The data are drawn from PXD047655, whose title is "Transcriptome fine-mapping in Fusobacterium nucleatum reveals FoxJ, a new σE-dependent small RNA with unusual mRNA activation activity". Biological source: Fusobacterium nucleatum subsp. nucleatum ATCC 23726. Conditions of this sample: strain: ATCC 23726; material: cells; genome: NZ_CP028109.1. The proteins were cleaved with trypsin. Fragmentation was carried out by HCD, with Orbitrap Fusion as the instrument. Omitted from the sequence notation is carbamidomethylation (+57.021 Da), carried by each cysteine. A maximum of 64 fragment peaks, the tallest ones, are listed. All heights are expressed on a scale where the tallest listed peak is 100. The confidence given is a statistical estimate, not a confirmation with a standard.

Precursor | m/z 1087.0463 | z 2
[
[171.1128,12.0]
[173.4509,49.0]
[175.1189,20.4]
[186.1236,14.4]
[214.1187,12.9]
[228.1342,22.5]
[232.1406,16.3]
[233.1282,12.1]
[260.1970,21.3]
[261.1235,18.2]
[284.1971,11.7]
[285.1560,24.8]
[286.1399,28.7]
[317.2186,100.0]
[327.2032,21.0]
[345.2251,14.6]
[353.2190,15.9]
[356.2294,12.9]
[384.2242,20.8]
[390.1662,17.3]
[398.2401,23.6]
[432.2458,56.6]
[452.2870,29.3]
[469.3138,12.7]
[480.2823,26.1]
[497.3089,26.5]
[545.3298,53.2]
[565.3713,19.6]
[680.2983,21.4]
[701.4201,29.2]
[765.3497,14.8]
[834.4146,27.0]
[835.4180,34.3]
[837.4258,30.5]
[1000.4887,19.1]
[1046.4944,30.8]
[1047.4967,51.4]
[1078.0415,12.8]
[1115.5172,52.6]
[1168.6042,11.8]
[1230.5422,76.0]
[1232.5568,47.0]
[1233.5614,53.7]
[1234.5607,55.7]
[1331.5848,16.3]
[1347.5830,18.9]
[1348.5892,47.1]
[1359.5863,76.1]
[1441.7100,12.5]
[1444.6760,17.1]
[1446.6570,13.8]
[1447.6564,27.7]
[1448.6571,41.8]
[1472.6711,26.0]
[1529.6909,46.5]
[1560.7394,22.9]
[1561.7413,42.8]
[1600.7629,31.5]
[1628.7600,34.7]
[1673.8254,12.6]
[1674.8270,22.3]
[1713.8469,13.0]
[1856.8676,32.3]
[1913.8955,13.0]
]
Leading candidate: TGFFREVYDDEIGVIDGIK (almost certain)
Molecular formula: C99H149N23O32
Explained intensity: 44%
Bonds covered: 11 of 18
Protein match: Glutaconyl-CoA decarboxylase subunit alpha (gcdA, D5RC23)
Protein positions: 260-278
Protein's organism: Fusobacterium nucleatum
Observed mass: 2172.078 Da
Fragment matches: y2 260.20 | IDG internal 286.14 | y3 317.22 | y4 432.25 | y5 545.33 | b11^2+ 680.30 | y7 701.42 | b13^2+ 765.35 | b7 837.43 | b8 1000.49 | parent-18^2+ 1078.04 | b9 1115.52 | b10 1230.54 | a11 1331.58 | b11 1359.59 | a12 1444.68 | b12 1472.67 | b13 1529.69 | a14 1600.76 | b14 1628.76 | b16 1856.87 | b17 1913.90